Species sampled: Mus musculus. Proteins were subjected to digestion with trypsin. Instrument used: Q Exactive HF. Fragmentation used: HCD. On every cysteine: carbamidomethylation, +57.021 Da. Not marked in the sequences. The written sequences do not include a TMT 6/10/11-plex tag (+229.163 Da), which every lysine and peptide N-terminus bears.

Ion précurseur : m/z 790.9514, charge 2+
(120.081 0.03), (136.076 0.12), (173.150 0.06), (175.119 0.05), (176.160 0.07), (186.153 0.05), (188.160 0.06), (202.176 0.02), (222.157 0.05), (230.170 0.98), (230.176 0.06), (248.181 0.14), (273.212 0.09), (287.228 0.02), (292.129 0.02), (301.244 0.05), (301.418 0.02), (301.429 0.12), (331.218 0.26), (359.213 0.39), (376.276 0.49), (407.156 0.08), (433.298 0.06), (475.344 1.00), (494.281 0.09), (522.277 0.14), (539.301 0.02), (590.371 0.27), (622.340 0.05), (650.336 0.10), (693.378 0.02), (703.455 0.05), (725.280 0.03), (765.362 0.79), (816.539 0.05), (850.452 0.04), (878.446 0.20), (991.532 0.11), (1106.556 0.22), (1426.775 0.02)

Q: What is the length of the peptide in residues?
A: The peptide has 9 residues.

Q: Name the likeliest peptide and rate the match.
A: EYQDLLN(+0.98)VK
Reliability: almost certain
Not ruled out: -

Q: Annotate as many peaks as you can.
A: 136.076 imm(Y), 230.170 tag ion, 292.129 YQ internal, 331.218 a1, 359.213 b1, 376.276 y1, 407.156 YQD internal, 475.344 y2, 494.281 a2, 522.277 b2, 590.371 y3, 622.340 a3, 650.336 b3, 703.455 y4, 765.362 b4, 816.539 y5, 850.452 a5, 878.446 b5, 991.532 b6, 1106.556 b7

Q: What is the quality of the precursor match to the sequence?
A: The calculated m/z is 790.9504, so the error is +1.2 ppm.

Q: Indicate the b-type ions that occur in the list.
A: b1, b2, b3, b4, b5, b6 and b7.